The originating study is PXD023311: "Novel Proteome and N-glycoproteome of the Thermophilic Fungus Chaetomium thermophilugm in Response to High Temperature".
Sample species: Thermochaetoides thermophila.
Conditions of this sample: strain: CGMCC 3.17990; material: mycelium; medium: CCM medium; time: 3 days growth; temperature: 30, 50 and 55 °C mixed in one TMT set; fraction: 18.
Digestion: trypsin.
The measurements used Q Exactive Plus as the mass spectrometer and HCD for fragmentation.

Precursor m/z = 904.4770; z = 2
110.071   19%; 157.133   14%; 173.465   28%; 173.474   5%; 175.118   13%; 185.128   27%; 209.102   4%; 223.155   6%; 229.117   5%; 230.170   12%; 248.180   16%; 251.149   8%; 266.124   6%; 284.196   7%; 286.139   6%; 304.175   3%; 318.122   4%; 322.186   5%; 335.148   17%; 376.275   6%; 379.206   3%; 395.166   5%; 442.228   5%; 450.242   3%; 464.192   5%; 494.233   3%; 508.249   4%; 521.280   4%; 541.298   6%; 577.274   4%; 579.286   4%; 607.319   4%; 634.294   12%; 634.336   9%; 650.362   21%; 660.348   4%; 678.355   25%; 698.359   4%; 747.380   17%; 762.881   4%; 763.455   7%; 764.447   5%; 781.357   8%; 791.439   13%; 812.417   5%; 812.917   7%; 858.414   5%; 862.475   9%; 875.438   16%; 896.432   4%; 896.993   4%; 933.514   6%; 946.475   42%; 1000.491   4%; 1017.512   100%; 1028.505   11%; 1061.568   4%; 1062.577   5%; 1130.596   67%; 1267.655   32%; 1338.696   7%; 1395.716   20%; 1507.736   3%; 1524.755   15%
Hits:
#1 ALVEGAHLAAQLGLEC[+57.0215]R	99%
Formula: C77H130N24O24S; Monoisotopic mass: 1806.9411 Da; Mass error: -0.9 ppm; Intensity explained: 82%; Observed mass: 1806.939 Da; Order taken from the database: A1-L2
Fragment assignments: 110.07 is imm H, 157.13 is a2, 175.12 is y1, 185.13 is b2, 209.10 is AH internal, 223.16 is HL-CO internal, 229.12 is VE internal, 251.15 is HL internal, 266.12 is GAH internal, 284.20 is b3, 286.14 is VEG internal, 318.12 is y2-NH3, 322.19 is AHL internal, 335.15 is y2, 379.21 is GAHL internal, 395.17 is EGAH internal, 464.19 is y3, 541.30 is b6, 577.27 is y4, 634.29 is y5, 634.34 is y11++, 650.36 is a7, 660.35 is b7-H2O, 678.36 is b7, 698.36 is y13++, 747.38 is y6, 762.88 is y14++, 791.44 is b8, 812.42 is y15++, 812.92 is y15++ isotope, 858.41 is y7-NH3, 862.48 is b9, 875.44 is y7, 933.51 is b10, 946.48 is y8, 1000.49 is y9-NH3, 1017.51 is y9, 1061.57 is b11, 1062.58 is b11 isotope, 1130.60 is y10, 1267.66 is y11, 1338.70 is y12, 1395.72 is y13, 1507.74 is y14-NH3, 1524.76 is y14